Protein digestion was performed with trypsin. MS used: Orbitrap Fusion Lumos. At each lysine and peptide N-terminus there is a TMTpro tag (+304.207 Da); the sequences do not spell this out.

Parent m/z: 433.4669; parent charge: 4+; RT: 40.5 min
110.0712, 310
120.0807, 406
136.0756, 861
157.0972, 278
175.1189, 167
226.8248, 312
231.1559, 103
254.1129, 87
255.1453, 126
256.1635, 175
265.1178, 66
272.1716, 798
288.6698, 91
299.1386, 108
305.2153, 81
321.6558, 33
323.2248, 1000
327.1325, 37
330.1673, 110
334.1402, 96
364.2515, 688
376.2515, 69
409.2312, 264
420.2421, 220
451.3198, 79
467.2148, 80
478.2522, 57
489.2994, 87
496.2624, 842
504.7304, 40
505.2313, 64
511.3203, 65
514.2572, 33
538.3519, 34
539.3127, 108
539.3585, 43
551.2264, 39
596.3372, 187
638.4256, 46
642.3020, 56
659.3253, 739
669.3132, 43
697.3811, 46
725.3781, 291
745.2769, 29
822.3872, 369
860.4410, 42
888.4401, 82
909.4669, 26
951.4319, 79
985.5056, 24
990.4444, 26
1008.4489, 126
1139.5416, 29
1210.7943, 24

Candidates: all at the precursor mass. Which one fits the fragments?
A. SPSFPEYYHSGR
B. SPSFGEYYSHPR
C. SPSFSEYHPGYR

Candidate B: SPSFGEYYSHPR. Number of matched b and y ions: 4 for A, 12 for B and 4 for C.

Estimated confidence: 99%
Peak annotations:
m/z 136.0756: imm Y
m/z 496.2624: y4+
m/z 272.1716: y2+
m/z 659.3253: y5+
m/z 364.2515: a1+
m/z 120.0807: imm F
m/z 822.3872: y6+
m/z 110.0712: imm H
m/z 409.2312: y3+
m/z 175.1189: y1+
m/z 255.1453: y2-NH3+
m/z 1008.4489: y8+
m/z 330.1673: y5++
m/z 299.1386: int YY-CO
m/z 334.1402: int FGE
m/z 489.2994: b2+
m/z 305.2153: whole tag
m/z 467.2148: y7-H2O++
m/z 951.4319: y7+
m/z 478.2522: y4-H2O+
m/z 642.3020: y5-NH3+
m/z 504.7304: y8++
m/z 551.2264: int YYSH
m/z 327.1325: int YY
m/z 321.6558: y5-NH3++
m/z 909.4669: b6+
m/z 990.4444: y8-H2O+